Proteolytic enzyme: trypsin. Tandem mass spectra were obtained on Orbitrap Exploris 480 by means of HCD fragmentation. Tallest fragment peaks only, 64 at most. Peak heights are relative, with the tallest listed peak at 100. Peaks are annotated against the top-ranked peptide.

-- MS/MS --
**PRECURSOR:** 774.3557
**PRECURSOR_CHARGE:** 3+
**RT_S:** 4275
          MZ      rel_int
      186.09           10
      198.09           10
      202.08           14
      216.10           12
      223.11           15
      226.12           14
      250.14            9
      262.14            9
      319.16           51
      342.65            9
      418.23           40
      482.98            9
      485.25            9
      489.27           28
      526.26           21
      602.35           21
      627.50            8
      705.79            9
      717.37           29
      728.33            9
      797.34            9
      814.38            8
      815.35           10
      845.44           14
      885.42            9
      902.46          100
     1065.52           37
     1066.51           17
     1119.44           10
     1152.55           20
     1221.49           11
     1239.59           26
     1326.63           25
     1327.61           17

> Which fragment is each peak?
- 262.14: y2
- 319.16: y3
- 418.23: y4
- 489.27: y5
- 602.35: y6
- 717.37: y7
- 845.44: y8
- 902.46: y9
- 1065.52: y10
- 1152.55: y11
- 1239.59: y12
- 1326.63: y13
- 526.26: b6-H2O
- 814.38: b9-H2O
- 815.35: b9-NH3
- 186.09: internal GQ
- 198.09: internal TN-H2O
- 202.08: internal SN
- 216.10: internal TN

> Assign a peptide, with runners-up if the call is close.
GTNTGLSNSYSSSYGQDLAVGDK (confidence 99%)

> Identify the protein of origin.
UBA domain-containing protein (RvY_13575-1, A0A1D1VND8, Ramazzottius varieornatus), residues 876 to 898 (shared; other genes: 1).

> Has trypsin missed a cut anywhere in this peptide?
No missed cleavages.

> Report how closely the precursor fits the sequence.
Against the calculated m/z of 774.3558, the error is -0.1 ppm.